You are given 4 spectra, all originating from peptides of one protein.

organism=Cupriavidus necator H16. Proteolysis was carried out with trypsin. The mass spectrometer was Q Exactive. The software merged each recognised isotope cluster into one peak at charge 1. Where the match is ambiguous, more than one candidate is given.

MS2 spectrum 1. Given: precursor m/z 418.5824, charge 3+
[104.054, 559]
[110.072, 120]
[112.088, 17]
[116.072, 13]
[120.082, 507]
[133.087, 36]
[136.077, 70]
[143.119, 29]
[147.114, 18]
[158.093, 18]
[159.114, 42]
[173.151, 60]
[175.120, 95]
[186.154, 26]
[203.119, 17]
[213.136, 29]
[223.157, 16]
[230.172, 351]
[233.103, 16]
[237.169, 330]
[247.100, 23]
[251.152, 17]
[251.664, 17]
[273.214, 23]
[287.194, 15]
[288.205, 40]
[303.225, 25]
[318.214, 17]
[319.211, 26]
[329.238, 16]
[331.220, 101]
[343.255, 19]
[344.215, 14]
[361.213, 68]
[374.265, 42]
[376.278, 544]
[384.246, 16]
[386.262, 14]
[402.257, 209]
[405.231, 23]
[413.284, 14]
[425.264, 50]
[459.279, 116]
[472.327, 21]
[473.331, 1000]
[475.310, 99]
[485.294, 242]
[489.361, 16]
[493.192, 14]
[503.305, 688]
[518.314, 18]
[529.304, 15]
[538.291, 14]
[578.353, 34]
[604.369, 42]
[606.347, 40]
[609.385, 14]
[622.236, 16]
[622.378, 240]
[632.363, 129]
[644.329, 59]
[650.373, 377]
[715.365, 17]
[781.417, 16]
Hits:
#1 [TMT6plex]-TATFMPK[TMT6plex]: confident, 99%
Ions assigned:
* 376.278 = y1
* 473.331 = y2
* 237.169 = y2²⁺
* 604.369 = y3
* 251.152 = y4³⁺
* 331.220 = b1
* 402.257 = b2
* 503.305 = b3
* 650.373 = b4
* 781.417 = b5
* 384.246 = b2-H2O
* 485.294 = b3-H2O
* 632.363 = b4-H2O
* 303.225 = a1
* 374.265 = a2
* 475.310 = a3
* 622.378 = a4
* 104.054 = M immonium
* 120.082 = F immonium
* 230.172 = cleaved tag

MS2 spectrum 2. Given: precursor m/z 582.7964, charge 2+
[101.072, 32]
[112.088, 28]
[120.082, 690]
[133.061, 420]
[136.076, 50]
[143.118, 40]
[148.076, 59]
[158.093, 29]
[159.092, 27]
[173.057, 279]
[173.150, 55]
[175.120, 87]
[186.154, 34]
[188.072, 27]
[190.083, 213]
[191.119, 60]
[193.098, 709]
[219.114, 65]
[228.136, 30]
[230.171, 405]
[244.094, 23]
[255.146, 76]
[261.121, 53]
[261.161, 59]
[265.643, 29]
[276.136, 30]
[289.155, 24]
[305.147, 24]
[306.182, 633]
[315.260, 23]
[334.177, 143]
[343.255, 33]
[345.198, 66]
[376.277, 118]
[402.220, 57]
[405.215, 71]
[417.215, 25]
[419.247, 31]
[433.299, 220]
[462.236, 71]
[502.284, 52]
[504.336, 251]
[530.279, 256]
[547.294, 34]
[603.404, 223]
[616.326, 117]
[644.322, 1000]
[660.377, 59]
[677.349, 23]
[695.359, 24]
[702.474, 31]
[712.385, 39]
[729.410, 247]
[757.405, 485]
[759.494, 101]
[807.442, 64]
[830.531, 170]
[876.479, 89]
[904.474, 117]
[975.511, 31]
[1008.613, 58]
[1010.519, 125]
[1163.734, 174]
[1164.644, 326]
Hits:
#1 [TMT6plex]-DGQNLFAGN: confident, 99%
Ions assigned:
* 133.061 = y1
* 190.083 = y2
* 261.121 = y3
* 345.198 = b1
* 402.220 = b2
* 530.279 = b3
* 644.322 = b4
* 757.405 = b5
* 904.474 = b6
* 975.511 = b7
* 173.057 = y2-NH3
* 244.094 = y3-NH3
* 502.284 = a3
* 616.326 = a4
* 729.410 = a5
* 876.479 = a6
* 191.119 = int FA-CO
* 219.114 = int FA
* 228.136 = int NL
* 261.161 = int LF
* 276.136 = int FAG
* 101.072 = Q immonium
* 120.082 = F immonium
* 230.171 = cleaved tag

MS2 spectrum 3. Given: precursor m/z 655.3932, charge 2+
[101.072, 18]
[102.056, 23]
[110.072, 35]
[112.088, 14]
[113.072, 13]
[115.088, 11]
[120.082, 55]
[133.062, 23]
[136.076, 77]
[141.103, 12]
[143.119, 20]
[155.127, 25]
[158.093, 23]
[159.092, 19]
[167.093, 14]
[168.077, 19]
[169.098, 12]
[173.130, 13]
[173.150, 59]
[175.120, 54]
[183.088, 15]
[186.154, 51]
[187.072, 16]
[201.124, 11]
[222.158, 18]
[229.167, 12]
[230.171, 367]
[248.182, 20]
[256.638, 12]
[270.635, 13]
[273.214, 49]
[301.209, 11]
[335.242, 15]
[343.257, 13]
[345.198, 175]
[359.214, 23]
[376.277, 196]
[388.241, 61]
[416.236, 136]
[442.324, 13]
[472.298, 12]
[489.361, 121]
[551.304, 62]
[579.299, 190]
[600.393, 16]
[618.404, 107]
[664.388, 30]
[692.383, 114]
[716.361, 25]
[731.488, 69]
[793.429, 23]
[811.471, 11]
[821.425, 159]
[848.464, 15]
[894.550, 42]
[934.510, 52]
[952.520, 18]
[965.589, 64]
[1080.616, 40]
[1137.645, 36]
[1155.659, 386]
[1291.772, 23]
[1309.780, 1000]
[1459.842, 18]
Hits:
#1 [TMT6plex]-DAYIELK[TMT6plex]: confident, 99%
Ions assigned:
* 376.277 = y1
* 489.361 = y2
* 618.404 = y3
* 731.488 = y4
* 894.550 = y5
* 965.589 = y6
* 345.198 = b1
* 416.236 = b2
* 579.299 = b3
* 692.383 = b4
* 821.425 = b5
* 934.510 = b6
* 600.393 = y3-H2O
* 388.241 = a2
* 551.304 = a3
* 664.388 = a4
* 793.429 = a5
* 1309.780 = p
* 102.056 = E immonium
* 136.076 = Y immonium
* 230.171 = cleaved tag

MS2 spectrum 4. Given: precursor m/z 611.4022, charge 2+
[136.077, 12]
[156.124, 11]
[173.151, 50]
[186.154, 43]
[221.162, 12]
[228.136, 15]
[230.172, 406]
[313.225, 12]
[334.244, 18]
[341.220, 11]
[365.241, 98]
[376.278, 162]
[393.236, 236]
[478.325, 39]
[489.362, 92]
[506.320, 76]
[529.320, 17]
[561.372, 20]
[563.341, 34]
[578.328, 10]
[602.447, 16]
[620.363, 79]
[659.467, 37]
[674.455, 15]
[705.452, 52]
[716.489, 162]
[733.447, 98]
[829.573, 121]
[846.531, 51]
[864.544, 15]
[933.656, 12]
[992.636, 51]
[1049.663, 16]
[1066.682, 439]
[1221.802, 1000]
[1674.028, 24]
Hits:
#1 [TMT6plex]-YIGGIIK[TMT6plex]: confident, 99%
Ions assigned:
* 376.278 = y1
* 489.362 = y2
* 602.447 = y3
* 659.467 = y4
* 716.489 = y5
* 829.573 = y6
* 393.236 = b1
* 506.320 = b2
* 563.341 = b3
* 620.363 = b4
* 733.447 = b5
* 846.531 = b6
* 365.241 = a1
* 478.325 = a2
* 705.452 = a5
* 1221.802 = p
* 228.136 = int IGG
* 341.220 = int IGGI
* 136.077 = Y immonium
* 230.172 = cleaved tag

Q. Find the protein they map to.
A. Glutamine synthetase (glnA1, Q0K990).

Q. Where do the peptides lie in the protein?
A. TATFMPK (255-261), DGQNLFAGN (280-288), YIGGIIK (300-306), DAYIELK (443-449).

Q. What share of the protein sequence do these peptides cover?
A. Residues covered: 30; residues in the protein: 471; coverage: 6%.